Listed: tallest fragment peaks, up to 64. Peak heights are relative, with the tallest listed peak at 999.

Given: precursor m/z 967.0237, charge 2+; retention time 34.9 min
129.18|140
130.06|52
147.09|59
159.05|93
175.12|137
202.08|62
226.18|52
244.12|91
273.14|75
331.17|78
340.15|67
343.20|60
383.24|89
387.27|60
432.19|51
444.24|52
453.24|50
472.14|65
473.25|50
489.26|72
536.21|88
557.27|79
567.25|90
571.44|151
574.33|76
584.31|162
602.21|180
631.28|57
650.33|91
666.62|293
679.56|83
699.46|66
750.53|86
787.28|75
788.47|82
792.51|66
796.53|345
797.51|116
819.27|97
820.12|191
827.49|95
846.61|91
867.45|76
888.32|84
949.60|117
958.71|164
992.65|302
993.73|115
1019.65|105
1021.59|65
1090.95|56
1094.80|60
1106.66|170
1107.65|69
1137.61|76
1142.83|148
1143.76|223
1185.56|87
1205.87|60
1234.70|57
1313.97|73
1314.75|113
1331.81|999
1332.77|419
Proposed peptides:
1. GTSDQLPGANPVPKPEVVK (0.99)
Precursor error: +0.6 ppm
Matched intensity: 56%
Cleavages seen: 8 of 18
Protein: Junctional cadherin 5-associated protein (Jcad, Q5DTX6)
Assignments: y1 147.09, y5 571.44, y7 796.53, y9 992.65, y10 1106.66, y13 1331.81, y13²⁺ 666.62, y17²⁺ 888.32, b2 159.05, b5 489.26, b6 602.21, b9 827.49, b12 1137.61, y1-H2O 129.18, y13-NH3 1314.75, b4-H2O 343.20, b5-NH3 472.14, b6-H2O 584.31, b11-NH3 1021.59, a6 574.33, y7 13C 797.51, y9 13C 993.73, y10 13C 1107.65, y13 13C 1332.77

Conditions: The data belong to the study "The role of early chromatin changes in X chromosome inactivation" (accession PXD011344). The sample comes from Mus musculus. Experimental condition: strain: TX1072 female embryonic stem cell line or derived clone; material: embryonic stem cell nuclear extract; extract: anti-FLAG immunoprecipitation, on-bead digest. The proteins were cleaved with trypsin. The spectra come from Orbitrap Fusion, and fragmentation was by HCD. Fragment tolerance: 0.5 m/z.